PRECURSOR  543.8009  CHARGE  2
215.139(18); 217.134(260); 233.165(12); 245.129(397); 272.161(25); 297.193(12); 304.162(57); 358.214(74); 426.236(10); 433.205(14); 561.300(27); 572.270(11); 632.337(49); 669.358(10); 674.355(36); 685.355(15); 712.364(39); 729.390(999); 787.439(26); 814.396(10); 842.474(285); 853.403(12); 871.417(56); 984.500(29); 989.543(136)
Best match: PFLPAKEER - very strong
Modifications: none | Bonds covered: 7 of 8 | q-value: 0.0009 | Observed mass: 1085.587 Da | Specificity: one end was not made by the enzyme
Labelled peaks:
m/z 217.134: a2
m/z 245.129: b2
m/z 297.193: PAK internal
m/z 304.162: y2
m/z 358.214: b3
m/z 426.236: PAKE internal
m/z 433.205: y3
m/z 561.300: y4
m/z 632.337: y5
m/z 712.364: y6-NH3
m/z 729.390: y6
m/z 842.474: y7
m/z 989.543: y8

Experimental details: The sample derives from Saccharomyces cerevisiae. Recorded for this sample: material: affinity pull-down eluate. The enzyme used for digestion was trypsin. Acquisition was done on Orbitrap Fusion Lumos. These are deconvoluted peaks, so an ion of higher charge, the precursor included, can appear at its 1+ m/z.